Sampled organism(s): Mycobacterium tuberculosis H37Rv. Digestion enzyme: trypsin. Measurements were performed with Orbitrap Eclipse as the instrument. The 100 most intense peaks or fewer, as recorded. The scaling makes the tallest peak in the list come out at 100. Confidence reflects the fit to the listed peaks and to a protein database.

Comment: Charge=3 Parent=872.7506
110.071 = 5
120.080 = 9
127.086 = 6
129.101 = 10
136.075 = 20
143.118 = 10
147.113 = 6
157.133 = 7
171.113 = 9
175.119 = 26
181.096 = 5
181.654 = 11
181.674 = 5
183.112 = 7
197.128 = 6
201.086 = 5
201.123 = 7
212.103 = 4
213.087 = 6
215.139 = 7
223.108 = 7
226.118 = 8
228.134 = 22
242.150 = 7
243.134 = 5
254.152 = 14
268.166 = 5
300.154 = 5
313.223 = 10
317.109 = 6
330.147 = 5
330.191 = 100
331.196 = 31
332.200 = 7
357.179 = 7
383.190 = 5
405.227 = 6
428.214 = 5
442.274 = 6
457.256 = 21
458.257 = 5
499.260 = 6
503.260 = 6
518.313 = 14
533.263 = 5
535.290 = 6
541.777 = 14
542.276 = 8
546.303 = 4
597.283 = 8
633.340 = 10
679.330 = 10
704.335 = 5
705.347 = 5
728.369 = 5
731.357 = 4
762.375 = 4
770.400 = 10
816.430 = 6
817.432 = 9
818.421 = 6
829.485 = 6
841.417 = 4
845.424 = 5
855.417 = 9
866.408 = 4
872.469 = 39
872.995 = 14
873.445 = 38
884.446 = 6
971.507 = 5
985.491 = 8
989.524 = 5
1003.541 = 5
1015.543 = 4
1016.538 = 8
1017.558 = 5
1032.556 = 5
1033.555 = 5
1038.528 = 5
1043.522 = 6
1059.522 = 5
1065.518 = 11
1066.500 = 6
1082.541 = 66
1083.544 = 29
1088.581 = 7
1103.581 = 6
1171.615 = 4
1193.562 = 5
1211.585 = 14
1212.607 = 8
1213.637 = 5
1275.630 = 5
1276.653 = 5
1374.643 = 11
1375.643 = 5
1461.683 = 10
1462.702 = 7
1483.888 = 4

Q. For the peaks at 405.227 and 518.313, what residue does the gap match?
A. The gap equals 113.086 and corresponds to leucine or isoleucine (L/I), which has a residue mass of 113.084.

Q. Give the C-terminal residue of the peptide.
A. Arginine, R.

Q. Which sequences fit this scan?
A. IGGLEAANGSGDISYEPTNHDLMVR
P(correct): 99%

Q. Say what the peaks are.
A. [(1082.54, "y9"), (1083.54, "y9 isotope"), (175.12, "y1"), (228.13, "b3"), (136.08, "immonium Y"), (518.31, "y4"), (1211.59, "y10"), (541.78, "y9++"), (1374.64, "y11"), (1065.52, "y9-NH3"), (143.12, "a2"), (770.40, "y6"), (1461.68, "y12"), (633.34, "y5"), (171.11, "b2"), (597.28, "y10-H2O++"), (985.49, "y8"), (542.28, "y9++ isotope"), (357.18, "int. GGLE"), (317.11, "int. GSGD"), (405.23, "y3"), (884.45, "y7"), (533.26, "y9-NH3++"), (1375.64, "y11 isotope"), (1193.56, "y10-H2O"), (110.07, "immonium H"), (300.15, "int. GLE")]

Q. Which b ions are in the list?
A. b2 and b3.

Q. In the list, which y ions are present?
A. y1, y3, y4, y5, y6, y7, y8, y9, y10, y11 and y12.

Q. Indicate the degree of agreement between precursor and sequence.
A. m/z (calc) = 872.7501; error = +0.5 ppm.